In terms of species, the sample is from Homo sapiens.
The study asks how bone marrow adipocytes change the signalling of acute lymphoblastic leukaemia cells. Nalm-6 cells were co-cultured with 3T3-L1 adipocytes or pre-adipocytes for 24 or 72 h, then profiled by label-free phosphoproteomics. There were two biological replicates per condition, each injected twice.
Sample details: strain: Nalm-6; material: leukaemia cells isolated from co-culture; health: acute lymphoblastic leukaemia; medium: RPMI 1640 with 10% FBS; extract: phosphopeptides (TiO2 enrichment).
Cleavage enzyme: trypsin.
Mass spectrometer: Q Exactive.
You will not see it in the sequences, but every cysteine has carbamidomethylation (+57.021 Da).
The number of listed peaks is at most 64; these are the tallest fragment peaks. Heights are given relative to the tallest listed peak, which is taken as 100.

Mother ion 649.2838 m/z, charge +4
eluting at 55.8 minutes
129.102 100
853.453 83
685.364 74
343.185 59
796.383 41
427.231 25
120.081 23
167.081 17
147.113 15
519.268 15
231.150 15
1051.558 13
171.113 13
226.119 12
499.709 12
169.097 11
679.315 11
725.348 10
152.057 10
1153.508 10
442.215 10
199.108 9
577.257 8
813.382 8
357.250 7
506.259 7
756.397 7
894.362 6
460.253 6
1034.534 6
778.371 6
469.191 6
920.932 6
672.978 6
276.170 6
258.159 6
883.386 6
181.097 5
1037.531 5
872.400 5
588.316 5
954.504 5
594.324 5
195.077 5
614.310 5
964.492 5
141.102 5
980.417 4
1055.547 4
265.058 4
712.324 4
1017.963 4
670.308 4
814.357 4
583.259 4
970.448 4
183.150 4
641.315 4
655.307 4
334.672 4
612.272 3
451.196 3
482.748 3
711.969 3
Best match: KFPSPPHSSNGHS(ph)PQDTSTS(ph)PIK at M+1
Match confidence: 45%
Also possible: KFPSPPHS(ph)SNGHSPQDTSTS(ph)PIK at M+1 - 10%; KFPSPPHSS(ph)NGHSPQDTSTS(ph)PIK at M+1 - 10%; KFPSPPHSSNGHS(ph)PQDTS(ph)TSPIK at M+1 - 10%
Too few site-determining ions to place the modification firmly.
Measured neutral mass: 2593.106 Da (M+1 peak)
Fragment annotation, taking the likeliest candidate: {"120.081": "immonium F", "129.102": "y1-18", "147.113": "y1", "258.159": "b2-18", "276.170": "b2", "357.250": "y3", "460.253": "b4", "577.257": "y10^2", "711.969": "y19^3", "712.324": "y6", "813.382": "y7", "1055.547": "y10-98", "1153.508": "y10"}